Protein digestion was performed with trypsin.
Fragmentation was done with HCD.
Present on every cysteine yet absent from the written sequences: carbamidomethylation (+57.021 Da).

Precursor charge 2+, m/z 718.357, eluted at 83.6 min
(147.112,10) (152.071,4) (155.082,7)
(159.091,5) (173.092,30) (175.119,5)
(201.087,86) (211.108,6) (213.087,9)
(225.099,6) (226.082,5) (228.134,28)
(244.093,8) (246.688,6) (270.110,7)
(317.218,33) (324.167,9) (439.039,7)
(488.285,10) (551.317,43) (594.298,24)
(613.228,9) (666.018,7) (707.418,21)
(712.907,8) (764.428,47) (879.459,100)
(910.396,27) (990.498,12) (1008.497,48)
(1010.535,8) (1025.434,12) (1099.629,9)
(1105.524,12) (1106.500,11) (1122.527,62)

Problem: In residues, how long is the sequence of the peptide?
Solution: 14 residues.

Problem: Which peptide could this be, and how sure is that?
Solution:
1. AEINEN[Deamidated]GGVYAGLK (prob. 99%)

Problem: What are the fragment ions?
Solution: 147.112 (y1+), 317.218 (y3+), 551.317 (y5+), 764.428 (y8+), 879.459 (y9+), 1008.497 (y10+), 201.087 (b2+), 1105.524 (y11-NH3+), 173.092 (a2+), 226.082 (int(NE-H2O)), 228.134 (int(IN)), 244.093 (int(NE))

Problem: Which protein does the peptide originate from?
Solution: Valine--tRNA ligase (valS, Q6MQK8, Bdellovibrio bacteriovorus), residues 304 to 317.

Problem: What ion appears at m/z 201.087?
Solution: For m/z 201.087, the assignment is b2+: the first 2 residues (AE), charge 1+.

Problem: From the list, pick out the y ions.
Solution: y1, y3, y5, y8, y9 and y10.